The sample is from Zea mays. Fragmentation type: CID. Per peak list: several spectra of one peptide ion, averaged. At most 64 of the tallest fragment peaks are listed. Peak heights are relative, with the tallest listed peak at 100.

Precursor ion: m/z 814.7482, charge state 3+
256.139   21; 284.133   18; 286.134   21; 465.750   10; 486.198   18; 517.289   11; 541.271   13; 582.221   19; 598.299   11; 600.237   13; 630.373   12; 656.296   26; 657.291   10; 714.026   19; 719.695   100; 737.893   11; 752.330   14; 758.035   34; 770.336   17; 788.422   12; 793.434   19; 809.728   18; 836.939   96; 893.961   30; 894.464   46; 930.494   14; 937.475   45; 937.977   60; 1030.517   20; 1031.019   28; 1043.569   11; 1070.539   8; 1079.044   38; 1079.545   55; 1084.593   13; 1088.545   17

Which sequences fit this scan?
GLDPWSNPTAATSTLHYLLQEK
Confidence in the match: very strong

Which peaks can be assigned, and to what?
int PW-CO = 256.14, int PW = 284.13, b3 = 286.13, y7^2+ = 465.75, int DPWS = 486.20, y4 = 517.29, y5 = 630.37, b6 = 656.30, b6 isotope = 657.29, y19^3+ = 719.70, y13^2+ = 737.89, b7-H2O = 752.33, y20^3+ = 758.04, b7 = 770.34, y14^2+ = 788.42, y6 = 793.43, y15^2+ = 836.94, y16^2+ = 893.96, y16^2+ isotope = 894.46, y7 = 930.49, y17^2+ = 937.48, y17^2+ isotope = 937.98, y18^2+ = 1030.52, y18^2+ isotope = 1031.02, y8 = 1043.57, y19-NH3^2+ = 1070.54, y19^2+ = 1079.04, y19^2+ isotope = 1079.55